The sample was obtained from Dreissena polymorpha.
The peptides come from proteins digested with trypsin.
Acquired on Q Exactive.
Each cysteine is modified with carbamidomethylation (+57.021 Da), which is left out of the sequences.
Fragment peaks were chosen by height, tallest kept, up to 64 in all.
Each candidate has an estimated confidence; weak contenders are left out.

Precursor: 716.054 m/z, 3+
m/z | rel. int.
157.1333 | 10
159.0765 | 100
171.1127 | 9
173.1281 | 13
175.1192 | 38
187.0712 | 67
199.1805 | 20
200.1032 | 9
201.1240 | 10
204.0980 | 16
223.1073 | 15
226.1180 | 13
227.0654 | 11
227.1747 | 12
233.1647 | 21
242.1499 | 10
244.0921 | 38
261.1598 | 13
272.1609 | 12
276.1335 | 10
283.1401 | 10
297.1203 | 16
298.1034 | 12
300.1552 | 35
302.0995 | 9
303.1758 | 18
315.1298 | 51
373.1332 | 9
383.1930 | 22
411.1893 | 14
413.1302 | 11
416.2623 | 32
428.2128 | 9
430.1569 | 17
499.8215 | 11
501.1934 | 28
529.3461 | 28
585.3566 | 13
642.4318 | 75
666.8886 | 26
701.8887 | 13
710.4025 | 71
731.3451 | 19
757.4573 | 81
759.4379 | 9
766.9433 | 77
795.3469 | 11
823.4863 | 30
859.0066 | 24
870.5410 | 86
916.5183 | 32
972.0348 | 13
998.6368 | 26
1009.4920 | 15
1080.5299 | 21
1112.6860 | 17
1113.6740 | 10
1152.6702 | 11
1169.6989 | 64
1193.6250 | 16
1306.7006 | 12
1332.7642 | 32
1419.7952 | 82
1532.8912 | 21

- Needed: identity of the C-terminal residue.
  Arginine, written R.

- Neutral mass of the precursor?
  2145.140 Da [(m/z − 1.00728) × 3].

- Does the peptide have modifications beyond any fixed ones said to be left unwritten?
  Modifications to report: none.

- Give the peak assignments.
  y1 = 175.12; y2 = 303.18; y3 = 416.26; y4 = 529.35; y5 = 642.43; y6 = 757.46; y7 = 870.54; y8 = 998.64; y8(2+) = 499.82; y9 = 1112.69; y10 = 1169.70; y10(2+) = 585.36; y11 = 1332.76; y11(2+) = 666.89; y12 = 1419.80; y12(2+) = 710.40; y13 = 1532.89; y13(2+) = 766.94; y14(2+) = 823.49; y15(2+) = 859.01; y16(2+) = 916.52; b2 = 187.07; b3 = 315.13; b4 = 430.16; b5 = 501.19; y10-NH3 = 1152.67; y12-NH3(2+) = 701.89; y17-NH3(2+) = 972.03; b3-H2O = 297.12; b3-NH3 = 298.10; b4-NH3 = 413.13; a2 = 159.08; internal IS-CO = 173.13; internal II-CO = 199.18; internal AQ = 200.10; internal IS = 201.12; internal II = 227.17; internal LQ = 242.15; internal QD = 244.09; internal DAI = 300.16; internal QDAI = 428.21

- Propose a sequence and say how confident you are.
  - DAQDAIISYGNKLDLLLQR | secure
Likely interfering peptide: GILQGTSALLLAFDESEVRK (3+, m/z 716.40): b2 = 171.11; y8 = 1009.49; y9 = 1080.53; y10 = 1193.63; y11 = 1306.70